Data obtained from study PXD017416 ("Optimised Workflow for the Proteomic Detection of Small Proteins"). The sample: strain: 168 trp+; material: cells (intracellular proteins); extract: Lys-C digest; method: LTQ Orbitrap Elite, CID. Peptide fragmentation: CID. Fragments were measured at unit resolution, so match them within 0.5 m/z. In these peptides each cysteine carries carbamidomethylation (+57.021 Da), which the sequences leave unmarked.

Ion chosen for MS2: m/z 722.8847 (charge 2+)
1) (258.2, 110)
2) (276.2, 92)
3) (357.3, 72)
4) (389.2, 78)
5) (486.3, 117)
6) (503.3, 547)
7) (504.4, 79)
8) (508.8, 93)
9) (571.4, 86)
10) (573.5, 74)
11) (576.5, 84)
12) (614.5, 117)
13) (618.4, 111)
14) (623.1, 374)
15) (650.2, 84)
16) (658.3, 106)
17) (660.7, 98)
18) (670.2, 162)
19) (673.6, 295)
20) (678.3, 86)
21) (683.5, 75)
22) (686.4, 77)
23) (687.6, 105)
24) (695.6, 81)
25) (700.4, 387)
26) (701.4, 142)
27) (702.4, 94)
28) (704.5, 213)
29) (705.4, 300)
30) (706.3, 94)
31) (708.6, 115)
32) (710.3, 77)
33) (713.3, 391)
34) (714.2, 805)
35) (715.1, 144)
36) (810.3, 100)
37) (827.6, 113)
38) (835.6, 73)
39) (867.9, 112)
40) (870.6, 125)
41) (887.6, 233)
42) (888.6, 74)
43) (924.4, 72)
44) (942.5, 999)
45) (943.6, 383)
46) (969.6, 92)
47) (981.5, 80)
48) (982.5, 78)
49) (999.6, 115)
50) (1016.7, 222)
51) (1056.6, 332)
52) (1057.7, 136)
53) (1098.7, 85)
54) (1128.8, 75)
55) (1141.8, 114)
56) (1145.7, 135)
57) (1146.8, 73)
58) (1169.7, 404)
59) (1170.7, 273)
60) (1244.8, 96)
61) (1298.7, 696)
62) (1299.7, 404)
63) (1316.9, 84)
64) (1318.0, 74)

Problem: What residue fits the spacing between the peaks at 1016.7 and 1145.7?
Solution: Delta = 129.0; match: glutamate (E) (residue mass 129.0).

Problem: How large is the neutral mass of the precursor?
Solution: 1443.755 Da, from (m/z − 1.00728) × 2.

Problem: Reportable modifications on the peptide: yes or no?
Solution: No, none to report.

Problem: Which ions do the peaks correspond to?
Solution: 276.2 [y2+ +EK], 389.2 [y3+ +L], 503.3 [y4+ +N], 618.4 [y5+ +D], 887.6 [y7+ +RL], 1016.7 [y8+ +E], 508.8 [y8++], 1145.7 [y9+ +E], 573.5 [y9++], 1244.8 [y10+ +V], 623.1 [y10++], 673.6 [y11++ +T], 827.6 [b7+], 942.5 [b8+ +D], 1056.6 [b9+ +N], 1169.7 [b10+ +L], 1298.7 [b11+ +E], 258.2 [y2-H2O+], 486.3 [y4-NH3+], 357.3 [y6-H2O++], 999.6 [y8-NH3+], 1128.8 [y9-NH3+], 924.4 [b8-H2O+], 686.4 [a6+], 714.2 [parent-H2O++], 504.4 [y4+ isotope], 888.6 [y7+ isotope], 943.6 [b8+ isotope], 1057.7 [b9+ isotope], 1146.8 [y9+ isotope], 1170.7 [b10+ isotope], 1299.7 [b11+ isotope]

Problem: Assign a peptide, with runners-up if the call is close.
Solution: VTVEERLDNLEK
Match probability: 0.99

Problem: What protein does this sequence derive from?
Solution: Uncharacterized protein YqxJ (yqxJ, P24809), residues 2 to 13.

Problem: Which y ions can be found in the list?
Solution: y2, y3, y4, y5, y7, y8, y9, y10 and y11.